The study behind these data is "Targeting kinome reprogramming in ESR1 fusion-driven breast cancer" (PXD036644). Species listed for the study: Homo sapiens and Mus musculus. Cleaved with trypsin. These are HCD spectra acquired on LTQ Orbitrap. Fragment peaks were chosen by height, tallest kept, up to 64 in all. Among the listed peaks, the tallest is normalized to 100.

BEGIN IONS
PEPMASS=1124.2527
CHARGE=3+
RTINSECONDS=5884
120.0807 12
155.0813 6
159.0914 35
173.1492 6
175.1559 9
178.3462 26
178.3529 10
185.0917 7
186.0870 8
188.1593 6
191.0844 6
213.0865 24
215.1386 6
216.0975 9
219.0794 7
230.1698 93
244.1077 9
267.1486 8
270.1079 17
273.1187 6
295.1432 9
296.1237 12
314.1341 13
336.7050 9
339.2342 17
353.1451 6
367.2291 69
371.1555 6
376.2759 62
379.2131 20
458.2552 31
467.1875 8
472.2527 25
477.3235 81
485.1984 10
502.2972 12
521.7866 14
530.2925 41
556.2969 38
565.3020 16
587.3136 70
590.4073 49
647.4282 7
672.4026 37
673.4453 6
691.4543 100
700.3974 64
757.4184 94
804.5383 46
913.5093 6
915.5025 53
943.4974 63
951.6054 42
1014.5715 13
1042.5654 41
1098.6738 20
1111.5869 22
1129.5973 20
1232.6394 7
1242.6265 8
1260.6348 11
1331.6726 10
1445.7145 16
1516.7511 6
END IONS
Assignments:
imm(F) 120.0807
internal-GP 155.0813
imm(W) 159.0914
internal-PD-CO 185.0917
internal-AN 186.0870
internal-SM-CO 191.0844
internal-PD 213.0865
internal-IT 215.1386
internal-TN 216.0975
internal-SM 219.0794
whole tag 230.1698
internal-GW 244.1077
internal-FF-CO 267.1486
internal-GPD 270.1079
internal-TNG 273.1187
internal-FF 295.1432
internal-PDT-H2O 296.1237
internal-PDT 314.1341
a1 339.2342
b1 367.2291
internal-GPDT 371.1555
y1 376.2759
b5²⁺ 379.2131
b6²⁺ 472.2527
y2 477.3235
internal-PDTNG 485.1984
a2 502.2972
b7²⁺ 521.7866
b2 530.2925
b8-H2O²⁺ 556.2969
b8²⁺ 565.3020
b3 587.3136
y3 590.4073
a4 672.4026
y4-H2O 673.4453
y4 691.4543
b4 700.3974
b5 757.4184
y5 804.5383
a6 915.5025
b6 943.4974
y6 951.6054
a7 1014.5715
b7 1042.5654
y7 1098.6738
b8-H2O 1111.5869
b8 1129.5973
a9 1232.6394
b9-H2O 1242.6265
b9 1260.6348
b10 1331.6726
b11 1445.7145
b12 1516.7511
Suggested sequence: [+229.1629]-HYGIGWVSMANAGPDTNGSQFFITLTK[+229.1629] (90%)
Formula: C148[13C]8H234N36[15N]2O43S; Monoisotopic mass: 3369.7222 Da; Precursor mass error: +4.2 ppm; Share of listed intensity explained: 92%; Bonds covered: 19 of 26; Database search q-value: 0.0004; Measured neutral mass: 3369.736 Da; Stretches of unproven order: G13-Q20